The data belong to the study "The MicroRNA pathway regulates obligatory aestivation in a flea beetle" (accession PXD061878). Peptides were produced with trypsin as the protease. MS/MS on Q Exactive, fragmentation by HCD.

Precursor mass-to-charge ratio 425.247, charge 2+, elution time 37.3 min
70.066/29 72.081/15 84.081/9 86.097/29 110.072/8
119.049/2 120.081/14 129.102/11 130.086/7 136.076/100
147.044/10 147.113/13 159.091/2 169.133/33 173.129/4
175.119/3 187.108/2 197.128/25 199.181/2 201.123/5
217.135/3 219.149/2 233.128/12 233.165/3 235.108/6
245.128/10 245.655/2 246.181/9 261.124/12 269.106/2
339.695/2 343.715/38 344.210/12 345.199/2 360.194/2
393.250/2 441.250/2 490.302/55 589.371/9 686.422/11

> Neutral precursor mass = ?
848.479 Da, found by subtracting 1.00728 from the m/z and multiplying the difference by 2.

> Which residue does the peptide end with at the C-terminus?
Lysine, symbol K.

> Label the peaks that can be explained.
147.113 -> y1; 246.181 -> y2; 393.250 -> y3; 490.302 -> y4; 245.655 -> y4++; 589.371 -> y5; 686.422 -> y6; 343.715 -> y6++; 261.124 -> b2; 360.194 -> b3; 129.102 -> y1-H2O; 130.086 -> y1-NH3; 233.128 -> a2; 169.133 -> int PV-CO; 197.128 -> int PV; 217.135 -> int PF-CO; 245.128 -> int PF; 441.250 -> int PVPF; 70.066 -> P immonium; 72.081 -> V immonium; 84.081 -> K-NH3 immonium; 120.081 -> F immonium; 136.076 -> Y immonium

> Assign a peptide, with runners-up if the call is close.
YPVPFVK
Match probability: 99%
Could also be: -